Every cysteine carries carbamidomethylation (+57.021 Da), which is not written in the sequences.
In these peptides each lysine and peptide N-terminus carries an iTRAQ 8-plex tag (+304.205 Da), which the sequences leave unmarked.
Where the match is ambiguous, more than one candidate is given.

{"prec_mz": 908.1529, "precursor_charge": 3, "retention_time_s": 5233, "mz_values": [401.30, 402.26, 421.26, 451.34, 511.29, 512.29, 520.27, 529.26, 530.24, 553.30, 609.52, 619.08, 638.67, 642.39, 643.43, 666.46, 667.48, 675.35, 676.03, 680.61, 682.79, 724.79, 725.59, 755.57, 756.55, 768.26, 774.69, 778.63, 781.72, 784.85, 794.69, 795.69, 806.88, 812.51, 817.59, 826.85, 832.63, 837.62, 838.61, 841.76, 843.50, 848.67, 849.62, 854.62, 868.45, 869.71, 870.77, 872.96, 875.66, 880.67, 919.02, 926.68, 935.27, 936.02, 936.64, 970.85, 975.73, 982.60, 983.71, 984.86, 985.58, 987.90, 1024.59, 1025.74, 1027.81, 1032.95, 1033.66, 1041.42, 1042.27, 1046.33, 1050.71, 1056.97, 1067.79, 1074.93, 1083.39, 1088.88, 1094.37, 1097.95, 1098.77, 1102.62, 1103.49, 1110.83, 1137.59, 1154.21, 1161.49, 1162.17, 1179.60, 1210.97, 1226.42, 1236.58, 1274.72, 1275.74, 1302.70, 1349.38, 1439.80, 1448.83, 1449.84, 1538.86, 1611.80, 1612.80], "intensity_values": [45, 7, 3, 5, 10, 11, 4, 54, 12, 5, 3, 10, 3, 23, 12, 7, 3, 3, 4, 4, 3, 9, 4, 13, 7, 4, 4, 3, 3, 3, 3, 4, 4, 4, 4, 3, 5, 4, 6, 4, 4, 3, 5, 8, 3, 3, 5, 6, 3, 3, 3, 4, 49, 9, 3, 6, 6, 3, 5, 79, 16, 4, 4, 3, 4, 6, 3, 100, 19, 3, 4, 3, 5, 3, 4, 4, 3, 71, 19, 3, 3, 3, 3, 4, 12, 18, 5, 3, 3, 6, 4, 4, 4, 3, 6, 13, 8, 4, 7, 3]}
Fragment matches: 401.30 [y3+] | 529.26 [y4+] | 642.39 [y5+] | 755.57 [y6+] | 854.62 [y7+] | 983.71 [y8+] | 553.30 [b2+] | 666.46 [b3+] | 1236.58 [b8+] | 619.08 [b8++] | 1448.83 [b10+] | 724.79 [b10++] | 1611.80 [b11+] | 935.27 [b13++] | 984.86 [b14++] | 1041.42 [b15++] | 1097.95 [b16++] | 1161.49 [b17++] | 511.29 [y4-H2O+] | 512.29 [y4-NH3+] | 402.26 [y3+ isotope] | 530.24 [y4+ isotope] | 643.43 [y5+ isotope] | 667.48 [b3+ isotope] | 756.55 [y6+ isotope] | 1449.84 [b10+ isotope] | 1612.80 [b11+ isotope]
Interpretation: TFLP[Oxidation]CPAELVYQEVILQPER
Probability: 35%
Other possibilities: TFLPCP[Oxidation]AELVYQEVILQPER, 35%
Same sequence; the site is what is uncertain.
Observed mass: 2721.437 Da

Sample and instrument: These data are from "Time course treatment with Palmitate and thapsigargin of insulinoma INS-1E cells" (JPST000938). In terms of species, the sample is from Rattus rattus. Recorded for this sample: material: INS-1E insulinoma cells; strain: INS-1E. For digestion, trypsin was used. Mass spectrometer LTQ Orbitrap Velos, fragmentation CID. Fragment m/z values are accurate only to about 0.5.